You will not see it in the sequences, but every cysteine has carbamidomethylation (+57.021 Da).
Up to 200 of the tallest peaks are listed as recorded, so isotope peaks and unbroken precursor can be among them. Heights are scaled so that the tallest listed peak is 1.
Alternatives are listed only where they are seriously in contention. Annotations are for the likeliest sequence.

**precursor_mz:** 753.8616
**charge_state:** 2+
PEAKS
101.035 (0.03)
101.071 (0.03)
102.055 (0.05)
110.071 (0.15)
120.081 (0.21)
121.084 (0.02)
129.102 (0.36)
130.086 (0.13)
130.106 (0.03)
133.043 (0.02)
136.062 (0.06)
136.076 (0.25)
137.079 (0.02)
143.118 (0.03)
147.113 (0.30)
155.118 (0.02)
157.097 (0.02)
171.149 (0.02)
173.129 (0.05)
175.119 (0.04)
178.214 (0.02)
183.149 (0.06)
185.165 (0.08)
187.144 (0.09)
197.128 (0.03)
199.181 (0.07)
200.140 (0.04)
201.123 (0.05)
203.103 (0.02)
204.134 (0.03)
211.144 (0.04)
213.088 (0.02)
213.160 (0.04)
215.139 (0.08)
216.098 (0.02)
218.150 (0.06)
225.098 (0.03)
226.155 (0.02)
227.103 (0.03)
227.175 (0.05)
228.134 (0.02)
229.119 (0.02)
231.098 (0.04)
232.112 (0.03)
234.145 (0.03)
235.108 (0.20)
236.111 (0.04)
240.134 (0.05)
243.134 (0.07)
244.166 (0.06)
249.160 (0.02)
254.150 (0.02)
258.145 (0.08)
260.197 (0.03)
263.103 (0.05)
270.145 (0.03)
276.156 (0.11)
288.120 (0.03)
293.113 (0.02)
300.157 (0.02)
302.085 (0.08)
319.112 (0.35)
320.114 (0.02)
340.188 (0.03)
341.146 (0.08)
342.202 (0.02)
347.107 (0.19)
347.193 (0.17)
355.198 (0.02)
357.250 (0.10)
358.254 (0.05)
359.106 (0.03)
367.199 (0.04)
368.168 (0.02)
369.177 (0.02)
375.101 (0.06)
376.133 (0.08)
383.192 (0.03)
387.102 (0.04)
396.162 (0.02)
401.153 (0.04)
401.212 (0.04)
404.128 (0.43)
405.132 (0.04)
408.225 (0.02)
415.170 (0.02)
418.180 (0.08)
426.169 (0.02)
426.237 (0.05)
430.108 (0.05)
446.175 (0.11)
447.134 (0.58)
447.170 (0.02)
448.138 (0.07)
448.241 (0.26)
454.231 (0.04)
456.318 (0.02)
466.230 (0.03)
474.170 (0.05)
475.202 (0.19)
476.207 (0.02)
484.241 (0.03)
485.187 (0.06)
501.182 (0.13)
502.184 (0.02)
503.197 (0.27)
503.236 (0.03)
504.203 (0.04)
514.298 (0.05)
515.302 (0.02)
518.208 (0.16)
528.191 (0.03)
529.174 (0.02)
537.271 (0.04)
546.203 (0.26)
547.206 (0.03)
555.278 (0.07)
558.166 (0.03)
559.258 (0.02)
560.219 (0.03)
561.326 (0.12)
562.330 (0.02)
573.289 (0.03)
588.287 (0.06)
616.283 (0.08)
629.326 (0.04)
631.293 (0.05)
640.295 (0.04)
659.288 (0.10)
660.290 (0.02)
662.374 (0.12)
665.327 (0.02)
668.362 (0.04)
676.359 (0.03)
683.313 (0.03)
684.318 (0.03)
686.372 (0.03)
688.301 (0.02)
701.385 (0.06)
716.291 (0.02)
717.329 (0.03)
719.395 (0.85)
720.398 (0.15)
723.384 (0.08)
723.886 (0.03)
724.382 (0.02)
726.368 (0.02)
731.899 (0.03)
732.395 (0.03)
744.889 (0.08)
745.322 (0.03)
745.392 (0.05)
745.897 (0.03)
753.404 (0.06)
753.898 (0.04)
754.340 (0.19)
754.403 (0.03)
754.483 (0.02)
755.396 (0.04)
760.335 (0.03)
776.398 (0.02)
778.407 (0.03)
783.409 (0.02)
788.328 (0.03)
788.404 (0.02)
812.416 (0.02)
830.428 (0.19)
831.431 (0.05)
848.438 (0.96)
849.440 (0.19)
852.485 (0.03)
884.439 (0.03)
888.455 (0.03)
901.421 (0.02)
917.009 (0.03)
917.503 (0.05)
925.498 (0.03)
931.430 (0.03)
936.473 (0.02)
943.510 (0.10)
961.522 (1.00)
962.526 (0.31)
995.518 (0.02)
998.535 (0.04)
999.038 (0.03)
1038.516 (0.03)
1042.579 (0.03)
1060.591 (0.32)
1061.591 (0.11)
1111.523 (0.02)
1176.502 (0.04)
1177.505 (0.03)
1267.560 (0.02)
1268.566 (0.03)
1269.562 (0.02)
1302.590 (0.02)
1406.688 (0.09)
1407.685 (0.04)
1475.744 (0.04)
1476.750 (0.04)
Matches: no reliable match
Measured neutral mass: 1505.709 Da

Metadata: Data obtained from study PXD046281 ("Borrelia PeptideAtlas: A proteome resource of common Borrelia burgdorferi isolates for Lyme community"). Organism of origin: Borreliella burgdorferi. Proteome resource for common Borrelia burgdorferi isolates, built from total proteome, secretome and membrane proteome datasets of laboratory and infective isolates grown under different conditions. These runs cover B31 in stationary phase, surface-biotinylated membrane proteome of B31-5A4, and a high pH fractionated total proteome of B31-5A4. Experimental condition: run type: fraction series; strain: B31-5A4; extract: total proteome, high pH reversed-phase fractionation; fraction: fraction 3.